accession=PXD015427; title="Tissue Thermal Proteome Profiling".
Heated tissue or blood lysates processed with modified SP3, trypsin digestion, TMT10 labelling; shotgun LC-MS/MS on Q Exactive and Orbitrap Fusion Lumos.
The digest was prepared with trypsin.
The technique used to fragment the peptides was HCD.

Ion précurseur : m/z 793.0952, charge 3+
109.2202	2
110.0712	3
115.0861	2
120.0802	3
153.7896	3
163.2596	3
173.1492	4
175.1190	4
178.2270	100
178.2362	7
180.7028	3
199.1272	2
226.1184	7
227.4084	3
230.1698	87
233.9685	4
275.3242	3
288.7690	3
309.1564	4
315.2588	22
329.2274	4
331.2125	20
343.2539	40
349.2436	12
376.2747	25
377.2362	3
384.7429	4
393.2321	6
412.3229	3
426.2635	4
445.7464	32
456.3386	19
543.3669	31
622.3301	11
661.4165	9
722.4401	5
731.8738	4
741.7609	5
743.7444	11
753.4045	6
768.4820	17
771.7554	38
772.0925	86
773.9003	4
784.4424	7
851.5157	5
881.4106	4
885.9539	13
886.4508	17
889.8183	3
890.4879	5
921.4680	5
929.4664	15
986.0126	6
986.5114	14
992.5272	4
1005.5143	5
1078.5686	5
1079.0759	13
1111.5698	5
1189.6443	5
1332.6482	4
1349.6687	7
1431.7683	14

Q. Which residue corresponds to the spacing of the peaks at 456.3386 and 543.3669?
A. Delta = 87.0283; match: serine (S) (residue mass 87.0320).

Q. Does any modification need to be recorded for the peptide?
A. Yes. Present: a TMT 6/10/11-plex tag on the N-terminus, oxidation on M6, carbamidomethylation on C8 and a TMT 6/10/11-plex tag on K16.

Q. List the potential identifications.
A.
#1 [+229.1629]-IISPQM[+15.9949]IC[+57.0215]ALDNDREK[+229.1629], 0.99

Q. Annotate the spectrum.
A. tag ion (230.1698), prec-CH4SO^3 isotope (772.0925), b1 (343.2539), prec-CH4SO^3 (771.7554), y5^2 (445.7464), b3 (543.3669), y1 (376.2747), a1 (315.2588), y3^2 (331.2125), b2 (456.3386), b5 (768.4820), y3 (661.4165), y9 (1349.6687), y8 (1189.6443), y5 (890.4879), b6-CH4SO (851.5157), y6 (1005.5143), y9-NH3 (1332.6482), y10^2 (731.8738)